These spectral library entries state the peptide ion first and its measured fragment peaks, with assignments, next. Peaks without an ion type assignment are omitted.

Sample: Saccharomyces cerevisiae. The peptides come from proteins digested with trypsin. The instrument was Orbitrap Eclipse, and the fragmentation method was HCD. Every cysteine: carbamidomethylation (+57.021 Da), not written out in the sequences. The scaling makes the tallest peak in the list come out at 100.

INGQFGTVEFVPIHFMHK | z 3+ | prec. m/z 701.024
183.111 9 internal TV-H2O
201.122 10 internal TV
211.108 10 b2-NH3+
228.133 21 b2+
285.156 9 b3+
300.128 6 internal NGQ
396.185 8 b4-NH3+
455.241 25 y7++
562.282 9 y4+
626.309 7 internal PIHFM
634.328 6 y10-NH3++
699.337 13 y5+
771.412 9 y13++
844.931 9 y14++
845.430 17 y14++ iso1
909.474 100 y7+
928.444 7 b9-H2O+
937.460 17 y16++
994.480 24 y17++
1008.547 15 y8+
1155.599 19 y9+
1284.651 18 y10+
1383.714 8 y11+
1541.815 6 y13+
Estimated probability: 99%

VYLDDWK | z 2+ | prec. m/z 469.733
235.143 81 a2+
263.138 20 b2+
333.190 48 y2+
344.144 15 internal LDD
448.214 15 y3+
563.242 30 y4+
676.326 100 y5+
839.390 57 y6+
Estimated probability: 99%

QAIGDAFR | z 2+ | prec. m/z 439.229
172.107 10 a2+
175.118 15 y1+
182.092 23 b2-H2O+
183.076 4 b2-NH3+
200.103 8 b2+
296.159 8 b3-NH3+
393.223 48 y3+
430.224 48 precursor-H2O++
467.225 6 b5-H2O+
508.248 18 y4+
565.272 100 y5+
678.356 56 y6+
749.398 8 y7+
Estimated probability: 99%

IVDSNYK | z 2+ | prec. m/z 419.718
185.163 57 a2+
187.106 4 internal VD-CO
202.081 4 internal SN
203.064 2 internal DS
213.158 9 b2+
215.101 3 internal VD
292.165 4 y2-H2O+
299.097 6 internal DSN-H2O
310.174 25 y2+
317.106 12 internal DSN
407.189 6 y3-NH3+
416.175 5 internal VDSN
424.217 9 y3+
480.170 8 internal DSNY
494.227 4 y4-NH3+
511.248 37 y4+
608.265 6 y5-H2O+
609.255 10 y5-NH3+
626.276 100 y5+
708.314 4 y6-NH3+
725.343 71 y6+
Estimated probability: 99%